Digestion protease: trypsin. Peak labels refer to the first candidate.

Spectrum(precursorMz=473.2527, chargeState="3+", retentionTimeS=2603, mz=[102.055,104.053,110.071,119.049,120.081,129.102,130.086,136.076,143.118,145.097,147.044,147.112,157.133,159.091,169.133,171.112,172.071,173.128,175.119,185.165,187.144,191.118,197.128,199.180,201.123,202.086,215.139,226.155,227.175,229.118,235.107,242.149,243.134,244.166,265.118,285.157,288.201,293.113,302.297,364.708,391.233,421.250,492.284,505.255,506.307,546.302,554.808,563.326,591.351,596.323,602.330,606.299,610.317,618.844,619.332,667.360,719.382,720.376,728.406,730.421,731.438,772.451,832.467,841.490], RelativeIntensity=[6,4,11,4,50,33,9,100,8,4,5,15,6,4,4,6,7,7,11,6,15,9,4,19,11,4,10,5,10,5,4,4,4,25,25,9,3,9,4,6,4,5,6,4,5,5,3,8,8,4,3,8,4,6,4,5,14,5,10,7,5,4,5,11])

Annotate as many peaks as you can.
ion	m/z
y(1) +K	147.112
y(2) +P	244.166
y(3) +F	391.233
y(4) +T	492.284
y(5) +V	591.351
y(6) +H	728.406
y(6)^2+	364.708
y(7) +L	841.490
y(7)^2+	421.250
y(9)^2+ +GI	506.307
y(10)^2+ +N	563.326
b(2) +YE	293.113
y(1)-18	129.102
y(1)-17	130.086
y(2)-18	226.155
y(10)-17^2+	554.808
y(11)-18^2+	618.844
y(11)-17^2+	619.332
b(9)-18^2+	505.255
a(2)	265.118
internal GI-28	143.118
internal GI	171.112
internal NG	172.071
internal VT-28	173.128
internal IL-28	199.180
internal VT	201.123
internal IL	227.175
internal NGI	285.157
imm E	102.055
imm H	110.071
imm F	120.081
imm Y	136.076

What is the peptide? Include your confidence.
YENGILHVTFPK (confidence 99%)

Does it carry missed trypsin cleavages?
None.

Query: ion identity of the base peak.
The signal at m/z 136.076 is annotated imm Y: the immonium ion of tyrosine.

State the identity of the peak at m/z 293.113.
The peak at m/z 293.113 is b(2): the first 2 residues (YE), charge 1+.